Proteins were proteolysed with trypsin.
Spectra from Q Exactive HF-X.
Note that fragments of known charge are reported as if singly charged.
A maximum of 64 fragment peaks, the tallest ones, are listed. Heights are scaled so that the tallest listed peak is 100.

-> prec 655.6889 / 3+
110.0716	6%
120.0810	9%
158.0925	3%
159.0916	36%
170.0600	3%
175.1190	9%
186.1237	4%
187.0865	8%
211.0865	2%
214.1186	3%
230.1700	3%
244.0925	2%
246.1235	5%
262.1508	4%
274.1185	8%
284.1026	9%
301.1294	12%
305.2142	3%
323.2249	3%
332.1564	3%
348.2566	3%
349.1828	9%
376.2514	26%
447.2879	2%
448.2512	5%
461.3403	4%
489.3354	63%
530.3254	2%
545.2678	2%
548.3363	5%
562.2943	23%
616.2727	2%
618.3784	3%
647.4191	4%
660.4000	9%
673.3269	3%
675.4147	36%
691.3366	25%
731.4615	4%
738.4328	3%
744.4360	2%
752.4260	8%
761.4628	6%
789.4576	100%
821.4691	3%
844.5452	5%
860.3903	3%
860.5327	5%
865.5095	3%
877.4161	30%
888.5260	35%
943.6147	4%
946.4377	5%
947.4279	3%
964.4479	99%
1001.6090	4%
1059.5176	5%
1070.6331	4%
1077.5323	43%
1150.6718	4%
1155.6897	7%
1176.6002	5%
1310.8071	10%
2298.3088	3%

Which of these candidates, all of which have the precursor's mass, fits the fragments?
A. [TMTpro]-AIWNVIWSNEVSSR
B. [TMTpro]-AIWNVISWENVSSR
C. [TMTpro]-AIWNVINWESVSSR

Choice B ([TMTpro]-AIWNVISWENVSSR). Matches (b and y ions) = 14 for A, 16 for B and 13 for C.

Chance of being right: 0.99
Annotated peaks:
158.0925 y1-NH3
159.0916 Imm-W
175.1190 y1
186.1237 NV-CO internal
214.1186 NV internal
244.0925 EN internal
246.1235 SW-CO internal
262.1508 y2
274.1185 SW internal
301.1294 WN internal
305.2142 intact tag
332.1564 y3-NH3
348.2566 a1
349.1828 y3
376.2514 b1
448.2512 y4
461.3403 a2
489.3354 b2
545.2678 y5-NH3
562.2943 y5
647.4191 a3
673.3269 y6-H2O
675.4147 b3
691.3366 y6
761.4628 a4
789.4576 b4
860.3903 y7-NH3
860.5327 a5
877.4161 y7
888.5260 b5
946.4377 y8-H2O
947.4279 y8-NH3
964.4479 y8
1001.6090 b6
1059.5176 y9-H2O
1070.6331 b7-H2O
1077.5323 y9
1176.6002 y10